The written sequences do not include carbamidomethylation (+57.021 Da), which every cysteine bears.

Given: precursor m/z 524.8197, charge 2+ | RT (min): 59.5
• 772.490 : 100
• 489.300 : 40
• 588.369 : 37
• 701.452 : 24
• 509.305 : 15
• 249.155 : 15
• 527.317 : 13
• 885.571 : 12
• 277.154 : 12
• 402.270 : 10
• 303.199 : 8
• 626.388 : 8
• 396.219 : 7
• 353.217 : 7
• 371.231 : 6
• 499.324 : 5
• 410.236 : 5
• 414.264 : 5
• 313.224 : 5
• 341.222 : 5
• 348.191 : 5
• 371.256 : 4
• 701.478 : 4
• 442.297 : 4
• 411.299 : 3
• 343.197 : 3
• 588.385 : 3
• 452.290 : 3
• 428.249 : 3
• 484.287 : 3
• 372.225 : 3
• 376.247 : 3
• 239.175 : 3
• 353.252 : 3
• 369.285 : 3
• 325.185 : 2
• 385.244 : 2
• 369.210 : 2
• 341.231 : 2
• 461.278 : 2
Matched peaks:
mz,ion
277.154,b2+
303.199,y3+
343.197,internal VSVG
348.191,b3+
385.244,y4-NH3+
402.270,y4+
461.278,b4+
489.300,y5+
588.369,y6+
701.452,y7+
772.490,y8+
885.571,y9+
Candidate: YLALVSVGVK, confident
PTMs: none
Precursor mass error: -7.6 ppm
Explained intensity: 64%
Bond coverage: 7 of 9
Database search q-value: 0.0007
Protein match: Complement factor H-like (LOC116046164, A0A8C9X943)
Protein positions: 348-357
Order not fixed by the main ion series: G8-K10

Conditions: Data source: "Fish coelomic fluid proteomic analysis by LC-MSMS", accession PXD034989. Protease: trypsin. Data acquired on timsTOF Pro.